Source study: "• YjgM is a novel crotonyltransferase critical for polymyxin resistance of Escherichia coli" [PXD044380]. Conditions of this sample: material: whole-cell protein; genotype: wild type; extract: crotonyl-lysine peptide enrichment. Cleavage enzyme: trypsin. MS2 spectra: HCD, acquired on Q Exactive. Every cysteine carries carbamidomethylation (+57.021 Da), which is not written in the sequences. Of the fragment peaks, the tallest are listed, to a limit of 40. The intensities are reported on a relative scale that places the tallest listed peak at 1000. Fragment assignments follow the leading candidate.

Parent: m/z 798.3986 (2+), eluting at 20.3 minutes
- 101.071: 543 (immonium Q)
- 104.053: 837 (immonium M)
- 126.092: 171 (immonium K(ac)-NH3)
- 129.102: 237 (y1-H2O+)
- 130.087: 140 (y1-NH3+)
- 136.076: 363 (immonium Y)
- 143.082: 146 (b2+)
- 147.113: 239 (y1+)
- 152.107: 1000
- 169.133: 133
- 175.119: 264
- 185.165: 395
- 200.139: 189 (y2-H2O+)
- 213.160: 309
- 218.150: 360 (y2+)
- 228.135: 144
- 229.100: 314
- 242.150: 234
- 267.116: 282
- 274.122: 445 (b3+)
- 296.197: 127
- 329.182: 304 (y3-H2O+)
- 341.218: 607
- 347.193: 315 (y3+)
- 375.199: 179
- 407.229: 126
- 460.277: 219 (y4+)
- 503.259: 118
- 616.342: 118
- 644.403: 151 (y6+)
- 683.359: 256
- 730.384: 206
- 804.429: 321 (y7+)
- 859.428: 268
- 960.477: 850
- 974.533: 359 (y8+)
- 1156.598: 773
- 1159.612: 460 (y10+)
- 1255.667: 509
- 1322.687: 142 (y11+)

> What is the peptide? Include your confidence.
AAMYGQK(+42.01)CALIEAK (good)

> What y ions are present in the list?
y1, y2, y3, y4, y6, y7, y8, y10 and y11.